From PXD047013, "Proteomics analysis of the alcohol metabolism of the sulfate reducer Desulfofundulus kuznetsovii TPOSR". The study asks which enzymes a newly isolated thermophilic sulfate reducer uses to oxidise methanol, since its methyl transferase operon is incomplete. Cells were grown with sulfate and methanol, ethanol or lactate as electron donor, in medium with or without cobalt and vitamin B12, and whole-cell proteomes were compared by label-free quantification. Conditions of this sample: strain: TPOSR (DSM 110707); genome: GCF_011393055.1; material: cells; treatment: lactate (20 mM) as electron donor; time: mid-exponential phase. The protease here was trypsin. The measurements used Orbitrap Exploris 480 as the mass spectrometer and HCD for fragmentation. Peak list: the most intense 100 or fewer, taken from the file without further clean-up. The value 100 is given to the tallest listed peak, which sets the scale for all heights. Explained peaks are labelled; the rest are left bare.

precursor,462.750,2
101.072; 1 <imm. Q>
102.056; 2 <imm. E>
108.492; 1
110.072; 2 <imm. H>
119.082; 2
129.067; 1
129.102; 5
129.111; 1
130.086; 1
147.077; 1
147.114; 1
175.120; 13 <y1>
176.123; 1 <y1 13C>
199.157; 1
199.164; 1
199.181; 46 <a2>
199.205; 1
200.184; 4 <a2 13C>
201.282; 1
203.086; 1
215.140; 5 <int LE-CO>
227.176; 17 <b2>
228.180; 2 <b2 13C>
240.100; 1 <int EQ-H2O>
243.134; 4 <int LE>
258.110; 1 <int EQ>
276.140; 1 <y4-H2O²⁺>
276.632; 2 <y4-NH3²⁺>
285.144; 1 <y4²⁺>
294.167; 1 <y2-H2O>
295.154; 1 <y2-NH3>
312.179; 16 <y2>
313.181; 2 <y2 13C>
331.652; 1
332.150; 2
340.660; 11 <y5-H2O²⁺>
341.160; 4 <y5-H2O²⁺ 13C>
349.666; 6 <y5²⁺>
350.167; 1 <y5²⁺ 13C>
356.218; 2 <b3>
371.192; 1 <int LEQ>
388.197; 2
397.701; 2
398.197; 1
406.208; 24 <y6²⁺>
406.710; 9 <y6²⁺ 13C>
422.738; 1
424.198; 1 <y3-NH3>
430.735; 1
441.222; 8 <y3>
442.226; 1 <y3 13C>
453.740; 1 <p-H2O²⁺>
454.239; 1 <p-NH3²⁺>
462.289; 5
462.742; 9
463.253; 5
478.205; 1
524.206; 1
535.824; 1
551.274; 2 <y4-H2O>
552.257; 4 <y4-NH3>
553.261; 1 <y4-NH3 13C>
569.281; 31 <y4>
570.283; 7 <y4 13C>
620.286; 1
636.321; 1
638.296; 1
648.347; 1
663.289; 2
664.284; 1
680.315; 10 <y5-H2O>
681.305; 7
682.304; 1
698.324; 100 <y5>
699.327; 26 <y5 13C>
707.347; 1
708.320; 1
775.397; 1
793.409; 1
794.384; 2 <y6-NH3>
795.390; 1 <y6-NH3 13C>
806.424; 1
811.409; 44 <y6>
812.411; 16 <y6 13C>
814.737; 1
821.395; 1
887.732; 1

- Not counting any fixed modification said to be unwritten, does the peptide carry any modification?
  Nope.

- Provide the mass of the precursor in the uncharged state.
  The neutral mass is 923.485 Da, from (m/z − 1.00728) × 2.

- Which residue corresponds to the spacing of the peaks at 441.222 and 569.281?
  The peaks are 128.059 apart, matching glutamine (Q) with residue mass 128.059.

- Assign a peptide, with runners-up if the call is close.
  ILEQEHR, 99%

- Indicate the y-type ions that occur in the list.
  y1, y2, y3, y4, y5 and y6.

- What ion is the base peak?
  m/z 698.324 represents y5, namely the last 5 residues (EQEHR), charge 1+.

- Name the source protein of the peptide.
  Phosphoribosylglycinamide formyltransferase (purN, A0A6N7IV93, Desulfofundulus thermobenzoicus), residues 172 to 178 (not unique: other genes encoding it, 1).

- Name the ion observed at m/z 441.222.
  The ion y3 accounts for m/z 441.222: the last 3 residues (EHR), charge 1+.